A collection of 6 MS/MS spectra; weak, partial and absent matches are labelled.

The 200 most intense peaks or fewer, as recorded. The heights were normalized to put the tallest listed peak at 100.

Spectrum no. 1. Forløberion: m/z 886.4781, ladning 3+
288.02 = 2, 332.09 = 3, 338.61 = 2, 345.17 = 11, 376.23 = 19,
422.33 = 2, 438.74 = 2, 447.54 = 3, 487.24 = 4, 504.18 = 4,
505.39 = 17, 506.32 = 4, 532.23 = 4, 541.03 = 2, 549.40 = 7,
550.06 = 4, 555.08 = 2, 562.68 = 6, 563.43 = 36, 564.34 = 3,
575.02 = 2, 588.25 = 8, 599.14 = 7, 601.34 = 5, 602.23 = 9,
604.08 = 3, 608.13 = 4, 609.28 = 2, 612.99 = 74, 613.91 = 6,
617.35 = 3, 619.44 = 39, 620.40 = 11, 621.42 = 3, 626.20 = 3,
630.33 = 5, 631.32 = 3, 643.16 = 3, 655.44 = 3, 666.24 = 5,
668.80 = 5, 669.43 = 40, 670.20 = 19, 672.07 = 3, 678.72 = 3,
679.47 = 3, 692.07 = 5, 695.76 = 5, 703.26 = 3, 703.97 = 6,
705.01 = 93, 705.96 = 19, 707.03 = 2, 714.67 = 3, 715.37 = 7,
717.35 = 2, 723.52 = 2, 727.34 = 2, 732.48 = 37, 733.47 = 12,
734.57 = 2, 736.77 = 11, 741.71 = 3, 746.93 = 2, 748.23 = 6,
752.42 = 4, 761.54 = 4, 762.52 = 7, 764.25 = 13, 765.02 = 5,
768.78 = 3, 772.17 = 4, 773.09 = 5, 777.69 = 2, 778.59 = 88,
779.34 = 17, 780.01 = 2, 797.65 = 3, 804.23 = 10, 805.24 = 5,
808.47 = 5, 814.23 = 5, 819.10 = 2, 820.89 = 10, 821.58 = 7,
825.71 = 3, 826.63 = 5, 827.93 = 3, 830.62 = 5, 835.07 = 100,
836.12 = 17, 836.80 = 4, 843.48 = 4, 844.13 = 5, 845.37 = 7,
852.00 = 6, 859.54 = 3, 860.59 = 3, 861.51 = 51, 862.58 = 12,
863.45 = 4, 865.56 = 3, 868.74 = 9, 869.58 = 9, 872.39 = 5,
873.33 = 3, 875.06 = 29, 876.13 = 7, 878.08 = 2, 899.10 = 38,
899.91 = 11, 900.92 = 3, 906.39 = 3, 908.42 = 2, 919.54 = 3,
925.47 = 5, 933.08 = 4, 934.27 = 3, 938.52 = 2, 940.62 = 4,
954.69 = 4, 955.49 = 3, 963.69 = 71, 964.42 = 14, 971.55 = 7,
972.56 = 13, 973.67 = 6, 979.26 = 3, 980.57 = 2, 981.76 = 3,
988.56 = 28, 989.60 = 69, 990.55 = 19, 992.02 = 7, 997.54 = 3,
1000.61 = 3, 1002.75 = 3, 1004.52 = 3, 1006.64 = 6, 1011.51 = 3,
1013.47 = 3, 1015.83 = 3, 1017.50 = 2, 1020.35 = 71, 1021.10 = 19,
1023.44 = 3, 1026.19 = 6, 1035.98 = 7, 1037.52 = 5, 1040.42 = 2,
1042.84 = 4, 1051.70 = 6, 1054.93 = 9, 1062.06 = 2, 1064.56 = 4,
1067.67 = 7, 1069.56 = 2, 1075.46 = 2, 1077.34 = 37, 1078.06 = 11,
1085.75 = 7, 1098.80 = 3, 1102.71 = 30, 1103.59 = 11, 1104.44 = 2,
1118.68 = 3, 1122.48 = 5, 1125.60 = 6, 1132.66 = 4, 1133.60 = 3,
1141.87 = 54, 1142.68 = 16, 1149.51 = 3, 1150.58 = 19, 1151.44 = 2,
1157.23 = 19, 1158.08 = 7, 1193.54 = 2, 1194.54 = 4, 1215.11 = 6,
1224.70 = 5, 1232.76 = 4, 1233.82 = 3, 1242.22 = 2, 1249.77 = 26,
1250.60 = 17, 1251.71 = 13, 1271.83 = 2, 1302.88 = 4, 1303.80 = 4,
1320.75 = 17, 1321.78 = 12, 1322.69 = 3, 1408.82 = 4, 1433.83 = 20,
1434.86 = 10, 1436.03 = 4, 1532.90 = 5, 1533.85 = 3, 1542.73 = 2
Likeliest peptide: (+229.16)-N(+0.98)GADSEALHVLAFLQELNEK(+229.16)
Certainty: secure
Formula: C112[13C]8H191N27[15N]2O38
Explained intensity: 61%
Measured neutral mass: 2656.412 Da
Peak labels:
  345.17 b1
  376.23 y1
  505.39 y2
  506.32 y2 isotope
  563.43 b9^2
  588.25 b4
  612.99 b10^2
  619.44 y3
  620.40 y3 isotope
  669.43 b11^2
  705.01 b12^2
  732.48 y4
  733.47 y4 isotope
  778.59 b13^2
  835.07 b14^2
  861.51 y5
  862.58 y5 isotope
  899.10 b15^2
  963.69 b16^2
  972.56 y6-NH3
  973.67 y6-NH3 isotope
  988.56 b8
  989.60 y6
  990.55 y6 isotope
  1020.35 b17^2
  1077.34 b18^2
  1102.71 y7
  1103.59 y7 isotope
  1125.60 b9
  1141.87 b19^2
  1157.23 y19^2
  1224.70 b10
  1249.77 y8
  1250.60 y8 isotope
  1320.75 y9
  1321.78 y9 isotope
  1408.82 b12
  1433.83 y10
  1434.86 y10 isotope
  1532.90 y11
  1533.85 y11 isotope

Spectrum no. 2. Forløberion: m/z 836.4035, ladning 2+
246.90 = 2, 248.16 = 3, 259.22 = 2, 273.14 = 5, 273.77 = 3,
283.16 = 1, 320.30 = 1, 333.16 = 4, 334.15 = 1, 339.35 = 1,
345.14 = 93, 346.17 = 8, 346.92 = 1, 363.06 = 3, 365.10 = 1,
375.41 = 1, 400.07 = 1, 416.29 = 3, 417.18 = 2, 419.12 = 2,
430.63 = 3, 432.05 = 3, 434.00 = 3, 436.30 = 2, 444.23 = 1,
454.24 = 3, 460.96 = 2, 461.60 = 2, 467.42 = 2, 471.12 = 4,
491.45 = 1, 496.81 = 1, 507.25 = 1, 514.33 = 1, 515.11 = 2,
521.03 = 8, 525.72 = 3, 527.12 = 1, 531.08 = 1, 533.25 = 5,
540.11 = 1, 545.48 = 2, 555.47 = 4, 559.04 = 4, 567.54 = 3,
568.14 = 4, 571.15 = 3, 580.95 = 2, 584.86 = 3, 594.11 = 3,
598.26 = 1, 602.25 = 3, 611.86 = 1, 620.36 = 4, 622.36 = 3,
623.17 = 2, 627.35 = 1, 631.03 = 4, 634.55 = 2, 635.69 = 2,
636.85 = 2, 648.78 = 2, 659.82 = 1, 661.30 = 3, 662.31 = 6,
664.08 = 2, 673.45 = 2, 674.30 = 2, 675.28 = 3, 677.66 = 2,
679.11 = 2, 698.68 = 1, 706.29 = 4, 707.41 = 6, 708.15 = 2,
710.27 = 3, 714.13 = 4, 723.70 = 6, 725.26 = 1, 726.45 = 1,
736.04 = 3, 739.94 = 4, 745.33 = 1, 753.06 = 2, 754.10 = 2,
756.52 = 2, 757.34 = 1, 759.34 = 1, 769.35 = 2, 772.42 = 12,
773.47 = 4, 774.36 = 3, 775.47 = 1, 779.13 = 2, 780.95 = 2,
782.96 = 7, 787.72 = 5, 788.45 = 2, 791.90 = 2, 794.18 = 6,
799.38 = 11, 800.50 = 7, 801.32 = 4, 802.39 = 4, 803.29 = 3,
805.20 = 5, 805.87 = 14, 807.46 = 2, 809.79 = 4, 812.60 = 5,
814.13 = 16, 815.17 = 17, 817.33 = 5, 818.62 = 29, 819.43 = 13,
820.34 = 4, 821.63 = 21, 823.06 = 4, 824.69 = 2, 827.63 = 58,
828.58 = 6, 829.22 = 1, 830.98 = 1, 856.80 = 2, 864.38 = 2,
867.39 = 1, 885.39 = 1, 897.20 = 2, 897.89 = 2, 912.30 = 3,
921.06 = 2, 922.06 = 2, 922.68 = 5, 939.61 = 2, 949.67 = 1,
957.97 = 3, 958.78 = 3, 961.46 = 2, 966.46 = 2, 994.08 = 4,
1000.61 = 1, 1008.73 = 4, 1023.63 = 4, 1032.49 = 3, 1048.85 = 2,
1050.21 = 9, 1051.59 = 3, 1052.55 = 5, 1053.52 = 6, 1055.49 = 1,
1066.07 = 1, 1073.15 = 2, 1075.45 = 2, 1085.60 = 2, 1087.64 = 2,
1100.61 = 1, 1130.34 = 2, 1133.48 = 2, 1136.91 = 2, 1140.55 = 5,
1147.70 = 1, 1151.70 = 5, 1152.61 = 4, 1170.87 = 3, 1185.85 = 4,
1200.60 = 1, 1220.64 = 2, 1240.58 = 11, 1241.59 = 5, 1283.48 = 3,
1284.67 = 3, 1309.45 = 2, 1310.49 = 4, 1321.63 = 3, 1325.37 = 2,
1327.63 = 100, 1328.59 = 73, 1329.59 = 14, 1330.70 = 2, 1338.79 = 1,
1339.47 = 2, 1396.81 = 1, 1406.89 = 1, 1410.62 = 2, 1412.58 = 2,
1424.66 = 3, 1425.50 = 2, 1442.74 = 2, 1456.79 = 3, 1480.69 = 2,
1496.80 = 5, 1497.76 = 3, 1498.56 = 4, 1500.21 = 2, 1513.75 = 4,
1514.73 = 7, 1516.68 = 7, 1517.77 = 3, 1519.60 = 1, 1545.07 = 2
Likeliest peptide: (+229.16)-N(+0.98)STSSQSQTSTASR
Certainty: secure
Formula: C61[13C]4H111N20[15N]O30
Explained intensity: 40%
Measured neutral mass: 1670.792 Da
Peak labels:
  333.16 y3
  345.14 b1
  521.03 y5
  533.25 b3
  602.25 b4-H2O
  620.36 b4
  622.36 y6
  707.41 b5
  817.33 b6-H2O
  827.63 precursor-H2O^2
  1032.49 b8-H2O
  1050.21 b8
  1052.55 y10
  1240.58 y12
  1241.59 y12 isotope
  1321.63 b11-H2O
  1327.63 y13
  1328.59 y13 isotope

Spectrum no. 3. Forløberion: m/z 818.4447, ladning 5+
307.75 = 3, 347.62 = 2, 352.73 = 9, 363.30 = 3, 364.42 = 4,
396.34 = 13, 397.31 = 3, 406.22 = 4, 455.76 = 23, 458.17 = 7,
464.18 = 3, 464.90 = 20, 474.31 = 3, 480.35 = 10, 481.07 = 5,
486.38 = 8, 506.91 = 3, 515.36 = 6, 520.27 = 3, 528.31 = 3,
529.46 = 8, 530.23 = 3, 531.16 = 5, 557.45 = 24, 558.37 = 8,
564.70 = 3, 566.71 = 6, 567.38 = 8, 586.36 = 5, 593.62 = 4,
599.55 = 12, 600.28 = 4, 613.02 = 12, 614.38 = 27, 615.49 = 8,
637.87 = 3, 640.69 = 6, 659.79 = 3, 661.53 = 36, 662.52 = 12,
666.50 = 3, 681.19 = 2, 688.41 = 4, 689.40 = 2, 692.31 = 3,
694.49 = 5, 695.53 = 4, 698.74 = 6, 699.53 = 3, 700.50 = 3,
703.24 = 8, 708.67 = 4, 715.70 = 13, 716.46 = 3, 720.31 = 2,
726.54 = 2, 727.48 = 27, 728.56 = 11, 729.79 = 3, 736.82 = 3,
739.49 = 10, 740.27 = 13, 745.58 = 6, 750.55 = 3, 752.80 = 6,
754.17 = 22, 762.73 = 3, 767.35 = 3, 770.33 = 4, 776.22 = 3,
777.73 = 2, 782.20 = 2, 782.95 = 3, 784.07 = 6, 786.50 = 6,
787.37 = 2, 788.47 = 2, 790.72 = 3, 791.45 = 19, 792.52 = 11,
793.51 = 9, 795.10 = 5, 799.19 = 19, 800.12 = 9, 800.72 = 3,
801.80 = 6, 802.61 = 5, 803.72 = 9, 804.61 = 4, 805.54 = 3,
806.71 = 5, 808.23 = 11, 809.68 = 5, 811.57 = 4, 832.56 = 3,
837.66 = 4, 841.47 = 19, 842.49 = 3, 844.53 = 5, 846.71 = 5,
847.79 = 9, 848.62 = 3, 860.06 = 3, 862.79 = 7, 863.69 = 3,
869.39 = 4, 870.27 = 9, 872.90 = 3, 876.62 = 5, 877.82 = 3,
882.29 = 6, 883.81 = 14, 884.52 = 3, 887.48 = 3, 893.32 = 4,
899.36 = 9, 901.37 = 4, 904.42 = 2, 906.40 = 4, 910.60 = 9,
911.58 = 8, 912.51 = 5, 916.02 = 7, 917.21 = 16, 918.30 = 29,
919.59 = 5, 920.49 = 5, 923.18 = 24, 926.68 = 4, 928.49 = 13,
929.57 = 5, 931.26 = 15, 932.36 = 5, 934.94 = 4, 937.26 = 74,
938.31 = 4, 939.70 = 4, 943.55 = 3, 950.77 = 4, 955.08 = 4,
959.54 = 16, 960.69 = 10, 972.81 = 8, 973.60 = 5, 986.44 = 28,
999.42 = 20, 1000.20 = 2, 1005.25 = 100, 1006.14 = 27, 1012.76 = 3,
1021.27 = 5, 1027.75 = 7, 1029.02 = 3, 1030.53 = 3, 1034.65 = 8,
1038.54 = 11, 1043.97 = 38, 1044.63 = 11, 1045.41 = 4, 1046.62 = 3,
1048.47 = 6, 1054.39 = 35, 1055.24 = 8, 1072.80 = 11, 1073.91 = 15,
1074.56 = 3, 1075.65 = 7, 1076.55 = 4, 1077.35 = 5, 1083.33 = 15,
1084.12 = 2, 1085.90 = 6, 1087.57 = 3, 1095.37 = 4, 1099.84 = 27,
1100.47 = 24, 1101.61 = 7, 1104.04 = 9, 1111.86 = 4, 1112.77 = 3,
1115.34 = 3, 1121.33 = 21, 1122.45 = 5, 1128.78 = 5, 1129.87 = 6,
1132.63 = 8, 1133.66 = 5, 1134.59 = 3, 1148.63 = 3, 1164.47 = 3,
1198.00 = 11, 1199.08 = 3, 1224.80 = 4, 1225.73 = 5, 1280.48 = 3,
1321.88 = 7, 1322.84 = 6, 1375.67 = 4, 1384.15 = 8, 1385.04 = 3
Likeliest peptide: (+229.16)-GGNVGINSFGFGGSNVHIILRPNTQPPPAPAPHATLPR as its M+1 isotope
Certainty: probable
Formula: C181[13C]4H289N54[15N]O50
Explained intensity: 37%
Measured neutral mass: 4087.187 Da (M+1 peak)
Peak labels:
  396.34 y7^2
  480.35 y9^2
  486.38 y4
  557.45 y5 or b4
  613.02 y12^2
  614.38 b5
  615.49 b5 isotope
  661.53 y13^2
  694.49 y6
  715.70 y20^3
  727.48 b6
  728.56 b6 isotope
  791.45 y7
  792.52 y7 isotope
  841.47 b7
  842.49 b7 isotope
  910.60 b8-H2O
  923.18 b25^3
  928.49 b8
  929.57 b8 isotope
  937.26 y27^3
  959.54 y9
  960.69 y9 isotope
  972.81 b18^2
  1005.25 y29^3
  1043.97 b29^3
  1054.39 y30^3
  1072.80 y20^2
  1075.65 b9
  1076.55 b9 isotope
  1132.63 b10
  1133.66 b10 isotope
  1198.00 y22^2
  1224.80 y12

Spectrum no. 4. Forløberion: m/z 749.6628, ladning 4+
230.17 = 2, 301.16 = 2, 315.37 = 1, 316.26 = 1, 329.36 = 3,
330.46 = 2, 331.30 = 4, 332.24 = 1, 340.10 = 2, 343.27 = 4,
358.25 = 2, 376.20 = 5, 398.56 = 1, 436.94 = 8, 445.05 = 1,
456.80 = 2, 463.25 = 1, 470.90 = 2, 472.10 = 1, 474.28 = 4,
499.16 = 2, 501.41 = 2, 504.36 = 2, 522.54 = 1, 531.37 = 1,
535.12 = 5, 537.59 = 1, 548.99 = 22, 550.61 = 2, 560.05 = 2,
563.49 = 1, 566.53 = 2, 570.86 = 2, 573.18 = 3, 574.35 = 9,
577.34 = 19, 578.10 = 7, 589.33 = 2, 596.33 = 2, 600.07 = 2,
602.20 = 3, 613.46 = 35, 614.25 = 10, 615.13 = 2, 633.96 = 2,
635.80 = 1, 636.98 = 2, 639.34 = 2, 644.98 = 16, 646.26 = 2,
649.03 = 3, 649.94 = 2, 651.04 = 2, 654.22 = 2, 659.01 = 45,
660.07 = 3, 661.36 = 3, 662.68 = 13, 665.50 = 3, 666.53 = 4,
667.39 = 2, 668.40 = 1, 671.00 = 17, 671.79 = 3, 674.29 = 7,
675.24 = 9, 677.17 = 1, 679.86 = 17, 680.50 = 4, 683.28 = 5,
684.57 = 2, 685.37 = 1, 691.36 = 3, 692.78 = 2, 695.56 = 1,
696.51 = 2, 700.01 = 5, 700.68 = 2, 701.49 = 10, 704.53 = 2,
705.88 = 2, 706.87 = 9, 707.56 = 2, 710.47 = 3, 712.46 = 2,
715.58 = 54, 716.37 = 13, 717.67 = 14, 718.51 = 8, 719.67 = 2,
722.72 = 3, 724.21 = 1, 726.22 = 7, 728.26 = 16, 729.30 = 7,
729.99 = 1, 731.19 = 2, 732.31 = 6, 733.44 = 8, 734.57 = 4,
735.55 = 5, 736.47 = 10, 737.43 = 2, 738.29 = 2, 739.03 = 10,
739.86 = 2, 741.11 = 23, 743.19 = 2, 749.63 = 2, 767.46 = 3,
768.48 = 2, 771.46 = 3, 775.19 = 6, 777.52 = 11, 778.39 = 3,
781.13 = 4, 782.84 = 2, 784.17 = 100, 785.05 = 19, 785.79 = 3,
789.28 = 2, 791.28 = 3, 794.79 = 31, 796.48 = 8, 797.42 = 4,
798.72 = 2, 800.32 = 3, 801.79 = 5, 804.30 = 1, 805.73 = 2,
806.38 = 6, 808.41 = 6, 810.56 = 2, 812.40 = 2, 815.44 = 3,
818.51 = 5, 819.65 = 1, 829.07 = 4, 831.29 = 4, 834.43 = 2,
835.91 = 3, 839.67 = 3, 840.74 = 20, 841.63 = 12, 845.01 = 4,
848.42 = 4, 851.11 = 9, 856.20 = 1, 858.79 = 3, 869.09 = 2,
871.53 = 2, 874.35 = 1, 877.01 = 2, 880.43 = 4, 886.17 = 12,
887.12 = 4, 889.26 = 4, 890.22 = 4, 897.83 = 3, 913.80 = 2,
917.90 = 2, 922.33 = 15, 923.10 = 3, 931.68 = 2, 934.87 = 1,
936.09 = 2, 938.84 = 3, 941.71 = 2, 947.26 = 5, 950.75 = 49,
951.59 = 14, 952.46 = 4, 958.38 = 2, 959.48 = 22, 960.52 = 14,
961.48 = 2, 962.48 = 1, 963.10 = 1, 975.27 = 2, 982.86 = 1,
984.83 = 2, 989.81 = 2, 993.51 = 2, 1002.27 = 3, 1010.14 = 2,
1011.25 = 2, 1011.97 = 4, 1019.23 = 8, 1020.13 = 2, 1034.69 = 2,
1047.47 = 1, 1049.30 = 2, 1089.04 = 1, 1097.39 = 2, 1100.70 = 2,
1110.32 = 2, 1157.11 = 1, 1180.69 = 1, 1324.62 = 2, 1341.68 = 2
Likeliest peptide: (+229.16)-TPPASLYHGYLPEN(+0.98)GVLRPEPTK(+229.16)
Certainty: secure
Formula: C132[13C]8H217N31[15N]2O39
Explained intensity: 41%
Measured neutral mass: 2994.622 Da
Peak labels:
  331.30 b1
  376.20 y1
  548.99 b8^2
  574.35 y3
  577.34 b9^2
  613.46 y9^2
  659.01 b10^2
  671.00 y10^2
  679.86 y16^3
  715.58 b11^2
  784.17 y12^2
  796.48 b6
  797.42 b6 isotope
  840.74 y13^2 or b21^3
  886.17 b14^2
  922.33 y14^2
  950.75 y15^2
  959.48 b7
  960.52 b7 isotope

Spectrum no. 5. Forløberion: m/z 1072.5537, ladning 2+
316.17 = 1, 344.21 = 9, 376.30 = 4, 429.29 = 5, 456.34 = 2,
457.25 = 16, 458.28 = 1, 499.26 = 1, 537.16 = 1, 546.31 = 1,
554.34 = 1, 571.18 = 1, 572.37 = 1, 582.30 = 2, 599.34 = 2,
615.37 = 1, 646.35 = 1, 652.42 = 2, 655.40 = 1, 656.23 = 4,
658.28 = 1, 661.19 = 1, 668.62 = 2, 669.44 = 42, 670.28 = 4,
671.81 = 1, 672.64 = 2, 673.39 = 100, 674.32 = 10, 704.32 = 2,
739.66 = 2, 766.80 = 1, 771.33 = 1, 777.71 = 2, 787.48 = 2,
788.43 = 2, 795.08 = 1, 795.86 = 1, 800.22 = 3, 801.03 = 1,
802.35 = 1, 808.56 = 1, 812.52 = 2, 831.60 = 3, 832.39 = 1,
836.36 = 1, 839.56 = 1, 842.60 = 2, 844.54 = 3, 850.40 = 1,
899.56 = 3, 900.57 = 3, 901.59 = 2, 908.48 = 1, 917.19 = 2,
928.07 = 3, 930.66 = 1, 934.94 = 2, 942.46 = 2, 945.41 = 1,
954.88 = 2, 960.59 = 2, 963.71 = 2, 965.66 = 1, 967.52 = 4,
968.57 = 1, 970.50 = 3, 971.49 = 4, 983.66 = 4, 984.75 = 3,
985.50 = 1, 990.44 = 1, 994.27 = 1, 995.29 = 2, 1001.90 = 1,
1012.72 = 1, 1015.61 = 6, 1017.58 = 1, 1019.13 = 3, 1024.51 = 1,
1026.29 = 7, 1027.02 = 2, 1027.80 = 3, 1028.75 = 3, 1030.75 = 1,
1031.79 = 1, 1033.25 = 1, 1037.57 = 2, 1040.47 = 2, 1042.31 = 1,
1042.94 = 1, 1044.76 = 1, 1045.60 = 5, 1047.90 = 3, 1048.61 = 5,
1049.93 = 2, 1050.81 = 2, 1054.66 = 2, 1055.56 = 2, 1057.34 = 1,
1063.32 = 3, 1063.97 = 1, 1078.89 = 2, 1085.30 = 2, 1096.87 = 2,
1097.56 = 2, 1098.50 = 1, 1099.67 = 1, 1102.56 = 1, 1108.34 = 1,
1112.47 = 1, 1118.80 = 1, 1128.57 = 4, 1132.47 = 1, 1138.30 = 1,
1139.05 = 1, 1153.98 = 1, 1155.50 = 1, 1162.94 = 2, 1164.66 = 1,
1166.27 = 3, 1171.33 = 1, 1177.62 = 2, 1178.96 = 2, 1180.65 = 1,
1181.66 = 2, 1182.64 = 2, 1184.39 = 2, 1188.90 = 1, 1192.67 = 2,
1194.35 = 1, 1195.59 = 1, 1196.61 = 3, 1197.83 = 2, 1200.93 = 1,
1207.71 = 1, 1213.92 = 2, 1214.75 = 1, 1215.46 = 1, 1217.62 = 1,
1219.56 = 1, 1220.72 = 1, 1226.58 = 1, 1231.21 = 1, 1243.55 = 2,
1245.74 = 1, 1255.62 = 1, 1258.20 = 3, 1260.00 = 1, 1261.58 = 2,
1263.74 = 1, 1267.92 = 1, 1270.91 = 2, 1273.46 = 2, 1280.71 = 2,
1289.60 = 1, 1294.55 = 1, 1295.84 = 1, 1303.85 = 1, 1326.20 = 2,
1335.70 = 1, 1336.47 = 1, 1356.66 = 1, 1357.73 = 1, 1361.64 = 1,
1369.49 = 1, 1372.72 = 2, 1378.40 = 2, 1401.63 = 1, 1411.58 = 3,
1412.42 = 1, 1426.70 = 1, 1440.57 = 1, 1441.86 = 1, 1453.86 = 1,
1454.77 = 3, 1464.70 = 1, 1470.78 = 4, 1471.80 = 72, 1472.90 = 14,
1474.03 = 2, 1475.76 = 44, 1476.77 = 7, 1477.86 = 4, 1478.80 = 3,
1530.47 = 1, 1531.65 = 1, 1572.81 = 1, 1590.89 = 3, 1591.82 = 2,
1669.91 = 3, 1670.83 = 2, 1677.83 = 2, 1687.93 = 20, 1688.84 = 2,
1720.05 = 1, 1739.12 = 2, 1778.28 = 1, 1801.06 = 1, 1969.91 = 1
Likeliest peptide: (+229.16)-NIPN(+0.98)GLQEFLDPLC(+57.02)QR
Certainty: secure
Formula: C91[13C]4H151N24[15N]O29S
Explained intensity: 55%
Measured neutral mass: 2143.093 Da
Peak labels:
  344.21 b1
  429.29 a2
  457.25 b2
  458.28 b2 isotope
  669.44 b4
  670.28 b4 isotope
  673.39 y5
  674.32 y5 isotope
  788.43 y6
  844.54 y14^2
  967.52 b7
  968.57 b7 isotope
  1048.61 y8
  1454.77 b11-NH3
  1471.80 b11
  1472.90 b11 isotope
  1475.76 y12
  1476.77 y12 isotope
  1590.89 y13
  1591.82 y13 isotope
  1669.91 y14-H2O
  1687.93 y14
  1688.84 y14 isotope

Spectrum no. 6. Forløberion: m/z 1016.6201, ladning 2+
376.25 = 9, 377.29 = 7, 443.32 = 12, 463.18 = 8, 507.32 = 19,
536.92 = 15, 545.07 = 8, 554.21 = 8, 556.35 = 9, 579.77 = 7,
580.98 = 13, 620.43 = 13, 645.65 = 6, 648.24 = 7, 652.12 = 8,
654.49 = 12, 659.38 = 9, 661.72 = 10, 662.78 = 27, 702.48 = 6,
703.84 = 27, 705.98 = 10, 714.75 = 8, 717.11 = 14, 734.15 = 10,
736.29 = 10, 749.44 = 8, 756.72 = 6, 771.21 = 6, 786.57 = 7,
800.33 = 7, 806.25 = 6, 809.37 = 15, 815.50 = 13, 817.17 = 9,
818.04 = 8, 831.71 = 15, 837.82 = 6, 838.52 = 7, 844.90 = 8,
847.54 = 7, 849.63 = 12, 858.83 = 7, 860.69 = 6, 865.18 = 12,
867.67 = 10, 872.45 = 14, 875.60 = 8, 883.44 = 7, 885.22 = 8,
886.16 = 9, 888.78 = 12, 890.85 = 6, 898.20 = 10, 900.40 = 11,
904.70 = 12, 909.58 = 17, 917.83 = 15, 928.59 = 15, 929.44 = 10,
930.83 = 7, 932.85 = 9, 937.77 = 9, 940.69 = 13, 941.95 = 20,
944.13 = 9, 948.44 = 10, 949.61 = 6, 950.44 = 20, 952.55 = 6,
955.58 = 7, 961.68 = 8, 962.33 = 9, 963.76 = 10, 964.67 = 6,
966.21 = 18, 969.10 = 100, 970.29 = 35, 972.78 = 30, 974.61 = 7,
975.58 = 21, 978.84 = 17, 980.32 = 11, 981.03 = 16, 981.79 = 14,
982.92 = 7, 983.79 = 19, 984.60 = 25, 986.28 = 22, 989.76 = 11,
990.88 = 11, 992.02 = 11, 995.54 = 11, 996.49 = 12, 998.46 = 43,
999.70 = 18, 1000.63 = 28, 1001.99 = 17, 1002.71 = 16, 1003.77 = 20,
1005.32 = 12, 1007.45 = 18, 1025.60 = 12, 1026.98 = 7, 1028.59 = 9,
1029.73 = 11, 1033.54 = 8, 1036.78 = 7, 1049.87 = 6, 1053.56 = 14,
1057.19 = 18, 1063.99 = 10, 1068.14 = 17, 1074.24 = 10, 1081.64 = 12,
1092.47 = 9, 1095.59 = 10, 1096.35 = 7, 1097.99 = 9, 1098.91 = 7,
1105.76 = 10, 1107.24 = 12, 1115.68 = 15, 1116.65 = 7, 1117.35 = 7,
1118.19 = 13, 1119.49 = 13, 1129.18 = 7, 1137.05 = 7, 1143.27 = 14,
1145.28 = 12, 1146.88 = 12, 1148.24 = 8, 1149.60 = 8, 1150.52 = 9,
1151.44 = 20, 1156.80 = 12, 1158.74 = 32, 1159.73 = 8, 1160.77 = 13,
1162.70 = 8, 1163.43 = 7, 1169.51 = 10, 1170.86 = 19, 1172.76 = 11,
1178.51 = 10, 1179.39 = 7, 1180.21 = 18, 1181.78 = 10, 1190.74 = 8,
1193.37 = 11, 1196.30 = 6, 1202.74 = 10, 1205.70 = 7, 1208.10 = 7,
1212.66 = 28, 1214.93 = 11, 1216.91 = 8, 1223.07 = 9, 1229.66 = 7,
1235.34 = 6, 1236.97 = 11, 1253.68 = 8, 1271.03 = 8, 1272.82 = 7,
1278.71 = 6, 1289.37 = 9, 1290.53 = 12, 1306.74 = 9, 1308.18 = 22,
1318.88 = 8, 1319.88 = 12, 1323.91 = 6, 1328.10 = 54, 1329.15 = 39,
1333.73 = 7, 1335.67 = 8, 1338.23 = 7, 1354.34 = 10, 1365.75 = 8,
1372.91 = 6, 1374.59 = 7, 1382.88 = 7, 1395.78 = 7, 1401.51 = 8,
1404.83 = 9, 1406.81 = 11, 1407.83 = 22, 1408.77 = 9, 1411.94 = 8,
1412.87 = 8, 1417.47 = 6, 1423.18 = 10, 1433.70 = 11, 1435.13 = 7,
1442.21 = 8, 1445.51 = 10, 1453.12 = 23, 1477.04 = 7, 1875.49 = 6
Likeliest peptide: (+229.16)-VNLTGTIQLLEIMK(+229.16) as its M+1 isotope
Certainty: uncertain
Measured neutral mass: 2031.226 Da (M+1 peak)
Peak labels:
  376.25 y1
  443.32 b2
  507.32 y2
  556.35 b3
  620.43 y3
  749.44 y4
  815.50 b6
  928.59 b7
  929.44 b7 isotope
  975.58 y6
  1216.91 y8
  1411.94 b11
  1412.87 b11 isotope

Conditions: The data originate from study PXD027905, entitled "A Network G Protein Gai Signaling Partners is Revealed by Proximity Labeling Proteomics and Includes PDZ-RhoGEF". In terms of species, the sample is from Homo sapiens. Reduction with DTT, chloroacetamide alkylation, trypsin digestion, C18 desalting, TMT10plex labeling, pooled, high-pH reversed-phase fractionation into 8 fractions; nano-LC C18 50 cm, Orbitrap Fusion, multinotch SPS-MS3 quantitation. The enzyme used for digestion was trypsin. Instrument = Orbitrap Fusion; fragmentation = CID. Low-resolution MS/MS; allow 0.5 m/z on fragment masses.